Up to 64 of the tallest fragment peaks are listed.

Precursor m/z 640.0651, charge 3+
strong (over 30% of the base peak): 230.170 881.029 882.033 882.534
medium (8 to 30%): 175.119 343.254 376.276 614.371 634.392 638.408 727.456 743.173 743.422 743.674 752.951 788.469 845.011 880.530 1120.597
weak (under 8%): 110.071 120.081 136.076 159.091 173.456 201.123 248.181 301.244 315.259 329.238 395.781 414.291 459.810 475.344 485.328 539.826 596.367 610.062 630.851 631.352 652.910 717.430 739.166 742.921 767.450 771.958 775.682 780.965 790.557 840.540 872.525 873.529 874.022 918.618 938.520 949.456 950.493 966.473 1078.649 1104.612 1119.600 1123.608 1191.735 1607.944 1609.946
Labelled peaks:
ion	m/z
intact tag	230.170
a1	315.259
b1	343.254
y1	376.276
y3 2+	395.781
b2	414.291
y4 2+	459.810
b3	485.328
y5 2+	539.826
y6 2+	596.367
b4	614.371
precursor-NH3 3+	634.392
y7 2+	652.910
y8 2+	717.430
b5	727.456
y9 2+	752.951
b10 2+	771.958
y10 2+	788.469
y3	790.557
b6	840.540
y4	918.618
y5	1078.649
y6	1191.735
Candidate: [+229.1629]-LAAEILC[+57.0215]QGK[+229.1629]K[+229.1629], very high, 99%
PTMs: a TMT 6/10/11-plex tag on the N-terminus, carbamidomethylation on C7, a TMT 6/10/11-plex tag on K10 and a TMT 6/10/11-plex tag on K11
Calculated mass: 1917.1690 Da
Cleavages seen: 9 of 10
Protein: Interferon-inducible GTPase 5 (IRGC, Q6NXR0)
Taxon: Homo sapiens
Precursor neutral mass: 1917.173 Da
Stretches of unproven order: G9-K10

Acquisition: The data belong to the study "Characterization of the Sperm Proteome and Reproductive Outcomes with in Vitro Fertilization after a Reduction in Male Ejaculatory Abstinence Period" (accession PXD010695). Organism(s): Homo sapiens. The study asks why semen from a short ejaculatory abstinence gives better sperm quality and IVF outcomes. Normal men gave a semen sample after 3–7 days of abstinence and a second one after 1–3 hours, and sperm proteomes and protein lysine modifications were compared between the two abstinence periods. Sample conditions: material: sperm from semen; clinical group: normal. Enzyme: trypsin. Instrument: Orbitrap Fusion, HCD.